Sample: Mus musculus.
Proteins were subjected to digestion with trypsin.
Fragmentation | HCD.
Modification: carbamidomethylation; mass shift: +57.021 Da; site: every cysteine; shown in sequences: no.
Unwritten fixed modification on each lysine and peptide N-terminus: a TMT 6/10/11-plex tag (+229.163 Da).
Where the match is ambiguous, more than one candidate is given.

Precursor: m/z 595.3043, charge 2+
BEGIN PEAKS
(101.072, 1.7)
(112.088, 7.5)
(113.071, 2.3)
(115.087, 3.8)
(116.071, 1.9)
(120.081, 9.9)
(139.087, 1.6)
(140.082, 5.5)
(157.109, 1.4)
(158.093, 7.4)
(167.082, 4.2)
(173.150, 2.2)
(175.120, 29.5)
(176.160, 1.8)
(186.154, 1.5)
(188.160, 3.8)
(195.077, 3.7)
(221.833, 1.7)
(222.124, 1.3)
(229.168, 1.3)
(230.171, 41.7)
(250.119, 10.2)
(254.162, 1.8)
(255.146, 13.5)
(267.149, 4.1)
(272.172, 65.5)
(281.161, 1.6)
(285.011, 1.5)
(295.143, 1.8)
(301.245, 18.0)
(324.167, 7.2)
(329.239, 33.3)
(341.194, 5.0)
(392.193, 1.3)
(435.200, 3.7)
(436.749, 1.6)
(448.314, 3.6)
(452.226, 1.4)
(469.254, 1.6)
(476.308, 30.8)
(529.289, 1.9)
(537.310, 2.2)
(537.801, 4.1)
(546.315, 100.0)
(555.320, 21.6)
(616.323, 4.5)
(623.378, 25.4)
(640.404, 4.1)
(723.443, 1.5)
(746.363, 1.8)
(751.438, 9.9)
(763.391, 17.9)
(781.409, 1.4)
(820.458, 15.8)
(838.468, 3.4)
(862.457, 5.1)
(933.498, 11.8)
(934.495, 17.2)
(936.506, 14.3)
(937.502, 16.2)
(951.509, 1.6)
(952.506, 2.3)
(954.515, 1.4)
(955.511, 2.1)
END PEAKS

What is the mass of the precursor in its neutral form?
Neutral mass = 2 × (m/z − 1.00728) = 1188.594 Da.

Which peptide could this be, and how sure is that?
VFFQS(ph)PR
Conf.: 99%

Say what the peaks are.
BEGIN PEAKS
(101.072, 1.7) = Imm-Q
(112.088, 7.5) = Imm-R-NH3
(113.071, 2.3) = unknown
(115.087, 3.8) = unknown
(116.071, 1.9) = unknown
(120.081, 9.9) = Imm-F
(139.087, 1.6) = unknown
(140.082, 5.5) = unknown
(157.109, 1.4) = y(1)-H2O
(158.093, 7.4) = y(1)-NH3
(167.082, 4.2) = unknown
(173.150, 2.2) = unknown
(175.120, 29.5) = y(1)
(176.160, 1.8) = unknown
(186.154, 1.5) = unknown
(188.160, 3.8) = unknown
(195.077, 3.7) = unknown
(221.833, 1.7) = unknown
(222.124, 1.3) = unknown
(229.168, 1.3) = unknown
(230.171, 41.7) = cleaved tag
(250.119, 10.2) = unknown
(254.162, 1.8) = y(2)-H2O
(255.146, 13.5) = y(2)-NH3
(267.149, 4.1) = int. FF-CO
(272.172, 65.5) = y(2)
(281.161, 1.6) = unknown
(285.011, 1.5) = unknown
(295.143, 1.8) = int. FF
(301.245, 18.0) = a(1)
(324.167, 7.2) = unknown
(329.239, 33.3) = b(1)
(341.194, 5.0) = y(3)-H3PO4
(392.193, 1.3) = unknown
(435.200, 3.7) = unknown
(436.749, 1.6) = unknown
(448.314, 3.6) = a(2)
(452.226, 1.4) = unknown
(469.254, 1.6) = y(4)-H3PO4
(476.308, 30.8) = b(2)
(529.289, 1.9) = unknown
(537.310, 2.2) = unknown
(537.801, 4.1) = unknown
(546.315, 100.0) = precursor-H3PO4 2+
(555.320, 21.6) = unknown
(616.323, 4.5) = y(5)-H3PO4
(623.378, 25.4) = b(3)
(640.404, 4.1) = unknown
(723.443, 1.5) = a(4)
(746.363, 1.8) = unknown
(751.438, 9.9) = b(4)
(763.391, 17.9) = y(6)-H3PO4
(781.409, 1.4) = unknown
(820.458, 15.8) = b(5)-H3PO4
(838.468, 3.4) = unknown
(862.457, 5.1) = unknown
(933.498, 11.8) = unknown
(934.495, 17.2) = unknown
(936.506, 14.3) = unknown
(937.502, 16.2) = unknown
(951.509, 1.6) = unknown
(952.506, 2.3) = unknown
(954.515, 1.4) = unknown
(955.511, 2.1) = unknown
END PEAKS